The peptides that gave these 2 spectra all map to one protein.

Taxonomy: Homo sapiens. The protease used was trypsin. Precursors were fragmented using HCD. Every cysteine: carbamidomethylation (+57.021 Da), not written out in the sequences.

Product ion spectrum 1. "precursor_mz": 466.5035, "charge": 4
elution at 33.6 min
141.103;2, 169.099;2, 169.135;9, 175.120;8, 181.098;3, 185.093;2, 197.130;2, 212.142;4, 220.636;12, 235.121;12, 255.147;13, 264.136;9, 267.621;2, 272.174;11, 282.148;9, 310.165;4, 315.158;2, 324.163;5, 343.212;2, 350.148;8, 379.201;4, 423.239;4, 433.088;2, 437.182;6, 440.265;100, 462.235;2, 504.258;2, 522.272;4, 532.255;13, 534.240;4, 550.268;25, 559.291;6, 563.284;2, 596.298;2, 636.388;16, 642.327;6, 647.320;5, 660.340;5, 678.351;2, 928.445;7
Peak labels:
141.10,int. PA-CO
169.10,int. PA
169.14,int. PV-CO
175.12,y1
185.09,int. PS
197.13,int. PV
220.64,y4(2+)
235.12,b2
255.15,y2-NH3
264.14,int. PPS-H2O
272.17,y2
282.15,int. PPS
315.16,b6-H2O(2+)
324.16,b6(2+)
343.21,y3
350.15,b3
379.20,int. PPPS
423.24,y4-NH3
437.18,b4
440.27,y4
504.26,b10-H2O(2+)
522.27,a5
532.26,b5-H2O
550.27,b5
636.39,y6
647.32,b6
Proposed sequence: PHDSLPPPSPTTPVPAPR
Assignment confidence: very strong
Other candidates: none

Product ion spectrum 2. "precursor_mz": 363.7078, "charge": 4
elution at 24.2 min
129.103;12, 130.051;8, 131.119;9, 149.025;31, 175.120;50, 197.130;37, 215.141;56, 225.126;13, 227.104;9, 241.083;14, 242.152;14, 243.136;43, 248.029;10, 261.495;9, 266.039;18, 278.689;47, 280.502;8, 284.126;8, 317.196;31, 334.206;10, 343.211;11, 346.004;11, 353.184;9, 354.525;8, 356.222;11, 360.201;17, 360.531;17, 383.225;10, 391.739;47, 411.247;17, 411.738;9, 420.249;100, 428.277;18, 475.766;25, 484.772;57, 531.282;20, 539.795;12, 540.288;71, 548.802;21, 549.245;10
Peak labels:
175.12,y1
215.14,a2
225.13,b2-H2O
227.10,int. PE
242.15,int. LQ
243.14,b2
261.50,y6(3+)
278.69,y4(2+)
280.50,y7(3+)
284.13,int. EGP
334.21,y5-H2O(2+)
343.21,y5(2+)
356.22,b3
383.23,y6-NH3(2+)
391.74,y6(2+)
411.25,y3-NH3
411.74,y7-NH3(2+)
420.25,y7(2+)
428.28,y3
475.77,y8-H2O(2+)
484.77,y8(2+)
539.80,y9-H2O(2+)
540.29,y9-NH3(2+)
548.80,y9(2+)
Proposed sequence: LELQEGPEKPRR
Assignment confidence: very strong
Other candidates: none

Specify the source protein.
Docking protein 2 (DOK2, O60496).

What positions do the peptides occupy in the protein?
LELQEGPEKPRR (41-52), PHDSLPPPSPTTPVPAPR (274-291).

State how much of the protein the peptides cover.
7% (30 of 412 residues).